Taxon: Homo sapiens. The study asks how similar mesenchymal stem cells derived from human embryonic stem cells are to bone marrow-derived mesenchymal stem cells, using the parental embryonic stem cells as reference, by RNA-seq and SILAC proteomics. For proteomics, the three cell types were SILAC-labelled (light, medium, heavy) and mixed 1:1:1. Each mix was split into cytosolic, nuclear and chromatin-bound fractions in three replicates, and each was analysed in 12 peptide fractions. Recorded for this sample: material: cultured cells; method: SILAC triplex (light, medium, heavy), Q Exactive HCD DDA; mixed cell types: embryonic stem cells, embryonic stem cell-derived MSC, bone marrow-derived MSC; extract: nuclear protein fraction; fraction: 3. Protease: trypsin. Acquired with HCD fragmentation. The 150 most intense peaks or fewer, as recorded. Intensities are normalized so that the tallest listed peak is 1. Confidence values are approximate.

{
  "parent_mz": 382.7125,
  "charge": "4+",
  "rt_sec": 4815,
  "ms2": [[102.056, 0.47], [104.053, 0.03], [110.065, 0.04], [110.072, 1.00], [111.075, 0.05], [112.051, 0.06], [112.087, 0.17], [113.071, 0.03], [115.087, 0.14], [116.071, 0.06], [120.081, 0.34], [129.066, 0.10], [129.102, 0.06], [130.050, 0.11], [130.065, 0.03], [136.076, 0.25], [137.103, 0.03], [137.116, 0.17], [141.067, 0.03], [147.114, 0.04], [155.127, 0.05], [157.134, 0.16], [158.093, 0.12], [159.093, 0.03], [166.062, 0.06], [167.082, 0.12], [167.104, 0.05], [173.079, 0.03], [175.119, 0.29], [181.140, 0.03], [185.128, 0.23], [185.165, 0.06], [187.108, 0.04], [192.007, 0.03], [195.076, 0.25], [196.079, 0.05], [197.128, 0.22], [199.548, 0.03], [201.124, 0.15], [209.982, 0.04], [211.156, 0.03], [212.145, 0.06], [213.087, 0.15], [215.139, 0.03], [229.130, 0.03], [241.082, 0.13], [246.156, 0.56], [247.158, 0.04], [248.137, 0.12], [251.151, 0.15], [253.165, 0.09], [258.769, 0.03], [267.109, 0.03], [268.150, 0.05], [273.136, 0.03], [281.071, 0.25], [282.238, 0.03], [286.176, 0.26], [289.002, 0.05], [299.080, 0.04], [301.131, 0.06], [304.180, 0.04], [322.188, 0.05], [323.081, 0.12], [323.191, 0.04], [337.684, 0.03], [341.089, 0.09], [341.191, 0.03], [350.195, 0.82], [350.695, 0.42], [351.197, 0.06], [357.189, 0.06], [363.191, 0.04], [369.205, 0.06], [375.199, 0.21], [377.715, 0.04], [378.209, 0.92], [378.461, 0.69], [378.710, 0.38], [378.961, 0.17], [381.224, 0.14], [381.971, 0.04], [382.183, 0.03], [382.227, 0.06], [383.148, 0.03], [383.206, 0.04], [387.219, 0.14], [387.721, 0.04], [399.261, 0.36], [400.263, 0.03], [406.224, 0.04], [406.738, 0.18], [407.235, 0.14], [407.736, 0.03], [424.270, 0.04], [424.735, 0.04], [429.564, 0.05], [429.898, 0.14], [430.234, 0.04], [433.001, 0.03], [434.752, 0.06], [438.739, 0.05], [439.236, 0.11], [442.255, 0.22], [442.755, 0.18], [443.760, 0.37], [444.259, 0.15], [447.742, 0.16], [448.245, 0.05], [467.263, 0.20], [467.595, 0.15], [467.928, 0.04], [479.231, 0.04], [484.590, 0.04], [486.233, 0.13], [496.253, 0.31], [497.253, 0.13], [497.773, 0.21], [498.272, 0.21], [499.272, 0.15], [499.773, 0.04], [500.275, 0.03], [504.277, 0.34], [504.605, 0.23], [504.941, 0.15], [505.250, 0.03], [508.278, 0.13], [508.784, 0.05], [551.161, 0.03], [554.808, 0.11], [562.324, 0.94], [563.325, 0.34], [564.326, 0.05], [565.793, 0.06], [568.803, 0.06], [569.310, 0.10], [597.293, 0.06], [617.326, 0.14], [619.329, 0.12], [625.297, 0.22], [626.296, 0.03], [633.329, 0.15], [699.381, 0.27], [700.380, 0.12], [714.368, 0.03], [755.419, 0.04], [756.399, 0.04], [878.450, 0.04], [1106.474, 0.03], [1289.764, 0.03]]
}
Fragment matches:
- 175.119: y1+ +R
- 246.156: y2+ +A
- 375.199: y3+ +E
- 617.326: y5+ +LE
- 387.219: y6++ +R
- 443.760: y7++ +L
- 508.278: y8++ +E
- 565.793: y9++ +D
- 429.564: y10+++ +R
- 467.263: y11+++ +L
- 350.695: y11++++
- 755.419: b6+
- 378.209: b6++
- 158.093: y1-NH3+
- 229.130: y2-NH3+
- 357.189: y3-H2O+
- 486.233: y4-H2O+
- 756.399: y6-NH3+
- 434.752: y7-H2O++
- 496.253: b4-NH3+
- 248.137: b4-H2O++
- 625.297: b5-NH3+
- 369.205: b6-H2O++
- 447.742: b7-NH3++
- 504.277: b8-NH3++
- 568.803: b9-NH3++
- 633.329: b10-NH3++
- 378.461: parent-NH3++++
- 102.056: imm(E)
- 112.087: imm(R-NH3)
- 247.158: y2+ M+1
- 378.710: parent-NH3++++ M+1
- 378.961: parent-NH3++++ M+2
- 387.721: y6++ M+1
- 444.259: y7++ M+1
- 448.245: b7-NH3++ M+1
- 467.595: y11+++ M+1
- 467.928: y11+++ M+2
- 497.253: b4-NH3+ M+1
- 508.784: y8++ M+1
- 626.296: b5-NH3+ M+1
Plausible peptides: {"QLRDELRLEEAR": 0.99}
Monoisotopic mass: 1526.8165 Da; Precursor mass error: +2.9 ppm; Bonds covered: 10 of 11; Source protein: Transcriptional repressor p66-beta (GATAD2B, Q8WXI9); Protein positions: 168-179; Neutral mass: 1526.821 Da; Order taken from the database: L8-E9